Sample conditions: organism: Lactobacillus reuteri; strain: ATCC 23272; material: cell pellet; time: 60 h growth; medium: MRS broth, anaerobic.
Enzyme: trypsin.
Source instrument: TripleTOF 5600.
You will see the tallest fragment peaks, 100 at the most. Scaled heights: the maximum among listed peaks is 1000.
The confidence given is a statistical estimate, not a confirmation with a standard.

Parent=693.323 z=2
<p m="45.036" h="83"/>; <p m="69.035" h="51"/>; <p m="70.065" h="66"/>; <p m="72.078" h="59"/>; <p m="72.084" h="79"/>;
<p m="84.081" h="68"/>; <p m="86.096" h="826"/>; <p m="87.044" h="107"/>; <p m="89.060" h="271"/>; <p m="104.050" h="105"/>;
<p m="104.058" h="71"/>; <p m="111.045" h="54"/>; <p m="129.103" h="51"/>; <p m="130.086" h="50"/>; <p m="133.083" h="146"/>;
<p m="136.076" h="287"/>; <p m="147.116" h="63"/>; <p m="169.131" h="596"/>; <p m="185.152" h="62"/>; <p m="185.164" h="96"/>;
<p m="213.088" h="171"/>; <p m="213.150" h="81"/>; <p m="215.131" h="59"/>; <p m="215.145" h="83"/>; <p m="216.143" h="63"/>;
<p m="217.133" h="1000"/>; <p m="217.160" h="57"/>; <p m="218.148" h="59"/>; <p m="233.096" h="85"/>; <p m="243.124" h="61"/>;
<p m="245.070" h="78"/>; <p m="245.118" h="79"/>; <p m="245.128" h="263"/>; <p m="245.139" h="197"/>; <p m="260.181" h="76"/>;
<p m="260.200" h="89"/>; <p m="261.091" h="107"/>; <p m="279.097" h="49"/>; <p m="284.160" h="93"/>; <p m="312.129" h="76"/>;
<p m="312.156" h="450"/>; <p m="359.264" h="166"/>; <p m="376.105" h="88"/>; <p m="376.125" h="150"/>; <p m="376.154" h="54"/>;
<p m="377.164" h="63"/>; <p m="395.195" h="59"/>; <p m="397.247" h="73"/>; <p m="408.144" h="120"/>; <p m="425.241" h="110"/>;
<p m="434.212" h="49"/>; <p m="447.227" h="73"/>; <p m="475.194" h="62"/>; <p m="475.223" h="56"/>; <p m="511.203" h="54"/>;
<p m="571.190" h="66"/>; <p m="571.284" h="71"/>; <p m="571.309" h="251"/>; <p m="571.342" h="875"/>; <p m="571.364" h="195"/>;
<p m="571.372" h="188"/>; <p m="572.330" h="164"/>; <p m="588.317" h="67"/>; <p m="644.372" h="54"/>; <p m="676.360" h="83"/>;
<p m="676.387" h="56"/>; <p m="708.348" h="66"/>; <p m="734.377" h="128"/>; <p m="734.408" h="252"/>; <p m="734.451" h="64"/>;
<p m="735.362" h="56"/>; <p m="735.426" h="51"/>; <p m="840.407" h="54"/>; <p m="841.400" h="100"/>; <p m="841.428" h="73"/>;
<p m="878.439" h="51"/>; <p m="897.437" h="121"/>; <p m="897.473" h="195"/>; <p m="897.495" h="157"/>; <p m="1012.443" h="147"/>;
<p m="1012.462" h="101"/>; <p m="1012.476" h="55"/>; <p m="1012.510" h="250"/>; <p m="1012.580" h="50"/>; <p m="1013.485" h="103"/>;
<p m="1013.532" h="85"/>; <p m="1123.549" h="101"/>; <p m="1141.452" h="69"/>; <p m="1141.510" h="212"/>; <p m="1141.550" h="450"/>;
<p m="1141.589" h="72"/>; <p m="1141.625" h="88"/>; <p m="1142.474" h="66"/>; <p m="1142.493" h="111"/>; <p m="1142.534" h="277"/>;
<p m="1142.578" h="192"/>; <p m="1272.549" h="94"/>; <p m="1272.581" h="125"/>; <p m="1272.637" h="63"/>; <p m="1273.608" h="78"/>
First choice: IMEDYYPDVLK
Estimated probability: 99%
Formula: C64H96N12O20S; Intensity explained: 44%; Bonds covered: 9 of 10; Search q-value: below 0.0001; From protein: Alanine--tRNA ligase (alaS, A5VIX7); Residues: 339-349; Organism: Limosilactobacillus reuteri; Observed mass: 1384.631 Da; Order taken from the database: P7-D8
Peaks accounted for: {"147.116": "y1 +K", "260.200": "y2 +L", "359.264": "y3 +V", "571.342": "y5 +PD", "734.408": "y6 +Y", "897.473": "y7 +Y", "1012.510": "y8 +D", "1141.550": "y9 +E", "571.284": "y9++", "1272.581": "y10 +M", "245.128": "b2 +IM", "129.103": "y1-H2O", "130.086": "y1-NH3", "1123.549": "y9-H2O", "217.133": "a2", "312.156": "internal-PDV", "376.154": "internal-YPD", "408.144": "internal-EDY", "425.241": "internal-PDVL", "475.223": "internal-YPDV", "70.065": "Imm-P", "84.081": "Imm-K-NH3", "86.096": "Imm-L/I", "104.050": "Imm-M", "136.076": "Imm-Y"}